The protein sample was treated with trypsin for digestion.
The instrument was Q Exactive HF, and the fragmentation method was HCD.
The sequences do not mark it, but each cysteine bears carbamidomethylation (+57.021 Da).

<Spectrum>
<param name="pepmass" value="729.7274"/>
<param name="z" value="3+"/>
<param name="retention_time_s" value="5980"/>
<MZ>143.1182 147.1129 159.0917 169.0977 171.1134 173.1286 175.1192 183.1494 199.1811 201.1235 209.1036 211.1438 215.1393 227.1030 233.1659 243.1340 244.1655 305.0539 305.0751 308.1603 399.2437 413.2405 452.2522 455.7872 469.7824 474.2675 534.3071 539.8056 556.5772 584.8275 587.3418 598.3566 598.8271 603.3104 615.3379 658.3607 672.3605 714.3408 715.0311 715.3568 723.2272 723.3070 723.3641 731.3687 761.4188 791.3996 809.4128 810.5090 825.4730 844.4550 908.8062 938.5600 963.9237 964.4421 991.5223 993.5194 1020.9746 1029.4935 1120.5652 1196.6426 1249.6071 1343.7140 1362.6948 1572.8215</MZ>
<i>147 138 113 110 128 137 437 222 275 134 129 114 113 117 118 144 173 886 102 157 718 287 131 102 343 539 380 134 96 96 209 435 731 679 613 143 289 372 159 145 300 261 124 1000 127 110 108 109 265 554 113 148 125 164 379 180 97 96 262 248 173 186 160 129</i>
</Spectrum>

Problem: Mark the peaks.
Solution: 175.1192 y1, 474.2675 y4, 603.3104 y5, 731.3687 y6, 844.4550 y7, 991.5223 y8, 1120.5652 y9, 1249.6071 y10, 1362.6948 y11, 1572.8215 y13, 615.3379 b5, 825.4730 b7, 413.2405 b7²⁺, 938.5600 b8, 469.7824 b8²⁺, 534.3071 b9²⁺, 1196.6426 b10, 598.8271 b10²⁺, 1343.7140 b11, 672.3605 b11²⁺, 714.3408 y6-NH3, 199.1811 a2, 587.3418 a5, 143.1182 internal GL-CO, 171.1134 internal GL, 183.1494 internal PL-CO, 211.1438 internal PL, 215.1393 internal LE-CO, 243.1340 internal LE

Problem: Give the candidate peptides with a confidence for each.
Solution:
1. LLNHHPLLEEFLQEGLER	high

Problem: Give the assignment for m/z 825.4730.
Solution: Identity of m/z 825.4730: b7 - the first 7 residues (LLNHHPL), charge 1+.